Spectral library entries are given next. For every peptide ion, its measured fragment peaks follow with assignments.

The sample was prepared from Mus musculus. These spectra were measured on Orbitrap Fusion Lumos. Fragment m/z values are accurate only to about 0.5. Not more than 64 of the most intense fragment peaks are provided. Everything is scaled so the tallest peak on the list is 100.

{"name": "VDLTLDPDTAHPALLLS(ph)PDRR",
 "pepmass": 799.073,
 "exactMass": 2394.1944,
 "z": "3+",
 "mz": [147.13, 166.11, 169.12, 175.12, 183.13, 185.16, 187.07, 199.08, 201.03, 213.11, 215.12, 227.03, 265.02, 272.15, 282.13, 312.32, 328.12, 330.19, 331.29, 340.23, 341.28, 385.17, 387.24, 411.17, 413.12, 429.21, 470.16, 494.05, 513.39, 522.23, 525.19, 529.20, 560.44, 593.27, 610.21, 612.09, 628.28, 629.15, 673.59, 706.41, 715.36, 741.40, 750.66, 760.41, 764.37, 769.47, 786.41, 789.96, 812.26, 821.31, 822.06, 854.39, 857.46, 858.50, 859.54, 861.51, 878.68, 914.19, 926.35, 935.16, 985.73, 1045.62, 1049.56, 1120.74],
 "intensity": [20, 20, 16, 34, 18, 23, 39, 20, 22, 23, 28, 14, 19, 27, 22, 17, 16, 20, 22, 14, 17, 22, 18, 26, 14, 16, 14, 30, 14, 18, 14, 19, 20, 15, 14, 16, 23, 16, 14, 14, 36, 21, 14, 20, 14, 26, 14, 15, 18, 100, 44, 14, 16, 17, 14, 15, 16, 13, 26, 17, 21, 14, 20, 19],
 "label": ["", "", "", "y1+", "", "", "a2+", "", "", "", "b2+", "", "", "", "", "", "b3+", "", "y2+", "", "", "", "", "b4-H2O+", "", "b4+", "", "", "", "", "", "", "", "", "", "", "", "", "", "", "y13-H3PO4++", "", "", "", "y13++", "", "", "", "", "y14++", "", "", "", "", "", "", "", "", "", "y17-H3PO4++", "y18-H3PO4++", "", "y8+", "y9+"]}
Estimated confidence: 0.85
Other contenders: VDLTLDPDT(ph)AHPALLLSPDRR - 0.10